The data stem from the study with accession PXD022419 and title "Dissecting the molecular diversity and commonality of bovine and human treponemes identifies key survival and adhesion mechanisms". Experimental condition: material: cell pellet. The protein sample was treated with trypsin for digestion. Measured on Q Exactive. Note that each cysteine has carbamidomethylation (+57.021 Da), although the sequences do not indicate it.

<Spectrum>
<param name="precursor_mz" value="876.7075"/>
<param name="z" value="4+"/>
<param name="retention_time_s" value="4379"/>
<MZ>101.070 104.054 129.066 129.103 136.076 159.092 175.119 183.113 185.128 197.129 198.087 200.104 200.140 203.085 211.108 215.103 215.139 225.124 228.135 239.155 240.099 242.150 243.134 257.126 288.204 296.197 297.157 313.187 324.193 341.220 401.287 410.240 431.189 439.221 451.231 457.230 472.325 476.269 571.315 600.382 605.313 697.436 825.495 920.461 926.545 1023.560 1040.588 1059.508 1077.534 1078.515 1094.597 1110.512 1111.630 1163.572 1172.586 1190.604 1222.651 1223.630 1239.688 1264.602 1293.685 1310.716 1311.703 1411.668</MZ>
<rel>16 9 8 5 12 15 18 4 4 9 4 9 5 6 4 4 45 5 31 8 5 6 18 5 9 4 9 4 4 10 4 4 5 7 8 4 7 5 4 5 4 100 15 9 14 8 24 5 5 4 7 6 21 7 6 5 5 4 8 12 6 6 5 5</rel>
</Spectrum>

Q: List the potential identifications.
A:
  EIVDYTKNNILQQSTMAMLAQANTQPQAILR (confidence 99%)

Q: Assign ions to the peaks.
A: y1 +R (175.119); y2 +L (288.204); y3 +I (401.287); y4 +A (472.325); y5 +Q (600.382); y6 +P (697.436); y7 +Q (825.495); y8 +T (926.545); y9 +N (1040.588); y10 +A (1111.630); y11 +Q (1239.688); y12 +A (1310.716); b2 +EI (243.134); b4 +VD (457.230); b9 (1077.534); b10 +I (1190.604); y9-NH3 (1023.560); y10-NH3 (1094.597); y11-NH3 (1222.651); y12-NH3 (1293.685); b2-H2O (225.124); b3-H2O (324.193); b4-H2O (439.221); b9-H2O (1059.508); b10-H2O (1172.586); a2 (215.139); int. LA (185.128); int. AQ (200.104); int. MA (203.085); int. VD (215.103); int. LQ (242.150); int. QQ (257.126); int. PQA (297.157); int. LAQ (313.187); int. PQAI (410.240); immonium Q (101.070); immonium M (104.054); immonium Y (136.076)
Likely co-fragmented peptide: LNLFTGWTDVELSEK/2 at m/z 876.45, with b2 (228.135); b3 (341.220); y4 (476.269); y5 (605.313); y8 (920.461); y11 (1264.602); y12 (1411.668)